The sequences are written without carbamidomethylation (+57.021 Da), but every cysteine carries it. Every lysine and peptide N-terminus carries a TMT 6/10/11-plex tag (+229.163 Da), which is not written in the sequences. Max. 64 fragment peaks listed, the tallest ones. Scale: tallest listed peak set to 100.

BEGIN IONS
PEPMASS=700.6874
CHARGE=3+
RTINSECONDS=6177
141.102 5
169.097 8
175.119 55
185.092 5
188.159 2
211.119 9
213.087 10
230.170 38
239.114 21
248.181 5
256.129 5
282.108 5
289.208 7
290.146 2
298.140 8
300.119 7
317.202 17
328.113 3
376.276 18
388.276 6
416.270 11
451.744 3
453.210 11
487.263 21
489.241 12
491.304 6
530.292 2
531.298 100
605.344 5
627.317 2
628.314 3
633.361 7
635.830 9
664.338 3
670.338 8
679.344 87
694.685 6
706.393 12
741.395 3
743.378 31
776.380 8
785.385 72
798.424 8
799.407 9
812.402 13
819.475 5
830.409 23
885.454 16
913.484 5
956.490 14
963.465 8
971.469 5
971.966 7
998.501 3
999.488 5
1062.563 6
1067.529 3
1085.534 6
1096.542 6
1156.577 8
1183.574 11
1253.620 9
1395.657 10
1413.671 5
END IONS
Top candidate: SVDPDSPAEASGLRAQDR (99%)
Modifications: only the fixed ones | Calculated mass: 2099.0446 Da | Precursor error: -2.0 ppm | Bonds covered: 11 of 17 | Taxon: Homo sapiens
Interpreted peaks:
141.10,internal-PA-CO
169.10,internal-PA
175.12,y1
185.09,internal-SP
213.09,internal-DP
230.17,whole tag
256.13,internal-SPA
282.11,internal-PDS-H2O
289.21,a1
290.15,y2
298.14,internal-PAE
300.12,internal-PDS
317.20,b1
328.11,internal-DPD
388.28,a2
416.27,b2
451.74,y8++
487.26,y9++
489.24,y4
531.30,b3
627.32,y12-NH3++
628.31,y5-NH3
635.83,y12++
670.34,y13-H2O++
679.34,y13++
694.69,p-H2O+++
741.40,y6-NH3
743.38,b5
776.38,y15-H2O++
785.39,y15++
798.42,y7-NH3
812.40,b6-H2O
830.41,b6
885.45,y8-NH3
956.49,y9-NH3
963.47,b17++
998.50,b8
1085.53,y10-NH3
1156.58,y11-NH3
1253.62,y12-NH3

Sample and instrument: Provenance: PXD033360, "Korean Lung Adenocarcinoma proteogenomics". Sample from Homo sapiens. Conditions of this sample: material: lung tissue; clinical group: never-smoker lung adenocarcinoma without EGFR or ALK alteration; extract: tryptic peptides, high-pH reversed-phase fraction, global proteome; fraction: 9. Digestion: trypsin. Measured on Q Exactive (HCD).